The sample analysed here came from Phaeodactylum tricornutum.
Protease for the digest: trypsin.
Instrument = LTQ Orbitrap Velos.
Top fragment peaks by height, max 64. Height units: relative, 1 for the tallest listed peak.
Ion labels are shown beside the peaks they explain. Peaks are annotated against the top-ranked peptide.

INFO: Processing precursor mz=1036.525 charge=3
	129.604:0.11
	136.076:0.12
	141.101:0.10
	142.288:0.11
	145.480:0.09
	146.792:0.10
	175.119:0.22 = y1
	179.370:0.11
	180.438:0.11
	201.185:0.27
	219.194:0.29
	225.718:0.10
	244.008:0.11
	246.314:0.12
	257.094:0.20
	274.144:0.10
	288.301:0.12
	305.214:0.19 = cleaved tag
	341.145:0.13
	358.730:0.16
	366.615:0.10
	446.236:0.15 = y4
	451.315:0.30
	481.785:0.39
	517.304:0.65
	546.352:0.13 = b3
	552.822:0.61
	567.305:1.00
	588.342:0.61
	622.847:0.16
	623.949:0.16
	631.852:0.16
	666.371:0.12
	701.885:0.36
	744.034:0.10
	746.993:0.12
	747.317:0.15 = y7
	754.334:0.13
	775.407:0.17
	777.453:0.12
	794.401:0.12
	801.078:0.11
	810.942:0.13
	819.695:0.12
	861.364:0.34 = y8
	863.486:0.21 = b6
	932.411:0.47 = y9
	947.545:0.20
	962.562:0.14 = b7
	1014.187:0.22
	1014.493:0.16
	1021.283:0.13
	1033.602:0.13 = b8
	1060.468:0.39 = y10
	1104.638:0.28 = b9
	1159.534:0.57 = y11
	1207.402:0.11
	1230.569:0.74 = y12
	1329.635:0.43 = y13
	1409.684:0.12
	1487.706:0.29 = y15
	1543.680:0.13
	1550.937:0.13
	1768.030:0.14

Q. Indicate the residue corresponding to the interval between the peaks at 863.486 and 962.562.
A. The gap equals 99.076 and corresponds to valine (V), which has a residue mass of 99.068.

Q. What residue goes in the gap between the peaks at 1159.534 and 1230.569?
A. Delta = 71.035; match: alanine (A) (residue mass 71.037).

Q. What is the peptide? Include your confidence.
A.
#1 [iTRAQ8plex]-AAVLGM[Oxidation]VAAASSAEASAVAVQANADDEAAR	confident, 99%

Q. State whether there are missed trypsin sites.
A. Count: 0.

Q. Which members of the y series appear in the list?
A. y1, y4, y7, y8, y9, y10, y11, y12, y13 and y15.

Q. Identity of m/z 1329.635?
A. The ion at m/z 1329.635 is y13, corresponding to the last 13 residues (VAVQANADDEAAR), charge 1+.

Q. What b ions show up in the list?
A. b3, b6, b7, b8 and b9.